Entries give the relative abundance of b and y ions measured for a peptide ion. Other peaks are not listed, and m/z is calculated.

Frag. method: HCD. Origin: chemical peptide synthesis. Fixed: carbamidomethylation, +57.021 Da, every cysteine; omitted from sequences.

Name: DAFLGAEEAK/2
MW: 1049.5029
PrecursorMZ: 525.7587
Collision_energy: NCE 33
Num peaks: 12
147.1128 87 y1
187.0713 231 b2
218.1499 112 y2
334.1397 355 b3
347.1925 57 y3
432.7267 25 y8++
447.2238 21 b4
476.2351 59 y4
547.2722 78 y5
604.2937 999 y6
717.3777 480 y7
864.4462 174 y8

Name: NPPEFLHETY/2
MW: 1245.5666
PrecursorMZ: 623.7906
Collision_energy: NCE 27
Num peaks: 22
182.0812 193 y1
212.1030 269 b2
283.1288 179 y2
309.1557 43 b3
412.1714 26 y3
418.2085 16 b7++
438.1983 13 b4
482.7298 35 b8++
518.2427 546 y8++
533.2536 53 b9++
549.2303 203 y4
566.7691 916 y9++
585.2667 80 b5
662.3144 81 y5
698.3508 19 b6
809.3828 161 y6
835.4097 26 b7
938.4254 131 y7
964.4523 32 b8
1035.4781 999 y8
1065.5000 13 b9
1132.5310 35 y9

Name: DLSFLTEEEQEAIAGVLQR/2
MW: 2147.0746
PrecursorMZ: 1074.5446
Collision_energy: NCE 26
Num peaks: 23
175.1190 174 y1
229.1183 77 b2
303.1775 212 y2
316.1503 71 b3
416.2616 688 y3
515.3300 83 y4
572.3515 675 y5
576.3028 173 b5
643.3886 999 y6
677.3505 66 b6
756.4727 325 y7
827.5098 272 y8
916.9731 87 y16++
935.4357 103 b8
956.5524 281 y9
1084.6110 268 y10
1192.5369 83 b10
1213.6536 173 y11
1321.5795 117 b11
1342.6962 245 y12
1392.6166 152 b12
1471.7388 122 y13
1572.7864 82 y14

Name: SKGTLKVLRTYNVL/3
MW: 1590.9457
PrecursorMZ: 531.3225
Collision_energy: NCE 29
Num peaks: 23
132.1019 196 y1
216.1343 39 b2
231.1703 40 y2
273.1557 3 b3
308.1949 3 b6++
357.7291 11 b7++
374.2034 12 b4
487.2875 19 b5
492.3217 11 b9++
542.8455 6 b10++
553.3400 4 y9++
609.8821 18 y10++
615.3824 30 b6
624.3771 63 b11++
681.3986 999 b12++
688.9166 103 y12++
714.4509 9 b7
730.9328 449 b13++
765.4254 10 y6
827.5349 3 b8
878.5094 23 y7
977.5778 17 y8
1361.7899 5 b12

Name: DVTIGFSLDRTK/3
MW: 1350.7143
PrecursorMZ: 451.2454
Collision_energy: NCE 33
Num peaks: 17
147.1128 133 y1
215.1026 263 b2
248.1605 25 y2
316.1503 73 b3
316.6899 17 y5++
360.2060 100 y6++
404.2616 182 y3
433.7402 76 y7++
462.2509 428 y8++
518.7929 125 y9++
519.2885 260 y4
569.3168 153 y10++
632.3726 184 y5
719.4046 536 y6
866.4730 129 y7
923.4945 999 y8
1036.5786 16 y9